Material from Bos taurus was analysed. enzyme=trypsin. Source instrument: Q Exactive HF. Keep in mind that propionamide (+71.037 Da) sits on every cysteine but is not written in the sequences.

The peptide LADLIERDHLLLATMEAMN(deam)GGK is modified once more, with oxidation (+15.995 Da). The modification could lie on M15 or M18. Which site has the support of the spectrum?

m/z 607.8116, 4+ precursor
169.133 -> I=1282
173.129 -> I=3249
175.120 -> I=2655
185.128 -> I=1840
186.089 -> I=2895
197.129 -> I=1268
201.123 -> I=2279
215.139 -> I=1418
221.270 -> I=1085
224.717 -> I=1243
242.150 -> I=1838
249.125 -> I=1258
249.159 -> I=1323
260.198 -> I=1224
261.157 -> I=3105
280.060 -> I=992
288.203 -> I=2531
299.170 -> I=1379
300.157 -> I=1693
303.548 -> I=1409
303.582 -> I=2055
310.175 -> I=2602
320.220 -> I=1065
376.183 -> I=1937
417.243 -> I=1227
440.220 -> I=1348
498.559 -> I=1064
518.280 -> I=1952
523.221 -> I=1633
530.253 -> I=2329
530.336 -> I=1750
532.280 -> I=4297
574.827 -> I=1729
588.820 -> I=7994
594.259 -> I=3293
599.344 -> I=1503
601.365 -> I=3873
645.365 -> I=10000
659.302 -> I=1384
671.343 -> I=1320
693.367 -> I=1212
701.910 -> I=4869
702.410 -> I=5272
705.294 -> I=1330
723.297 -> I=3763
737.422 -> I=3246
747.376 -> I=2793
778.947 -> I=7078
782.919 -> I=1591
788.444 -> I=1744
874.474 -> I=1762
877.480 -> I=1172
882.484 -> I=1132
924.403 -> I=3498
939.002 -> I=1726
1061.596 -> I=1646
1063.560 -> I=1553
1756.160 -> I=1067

The ion evidence from y(5) at 523.221, y(6) at 594.259 and y(7) at 723.297 matches a modified M18 and not a modification on M15. The site of modification is M18; the peptide is LADLIERDHLLLATMEAM(ox)N(deam)GGK.

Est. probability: 98%
Assignments: 261.157 is y(3); 376.183 is y(4); 523.221 is y(5); 594.259 is y(6); 723.297 is y(7); 185.128 is b(2); 300.157 is b(3); 1063.560 is b(9); 532.280 is b(9)^2+; 588.820 is b(10)^2+; 645.365 is b(11)^2+; 701.910 is b(12)^2+; 737.422 is b(13)^2+; 659.302 is y(7)-CH4SO; 705.294 is y(7)-H2O; 778.947 is b(14)-H2O^2+; 702.410 is b(12)^2+ iso1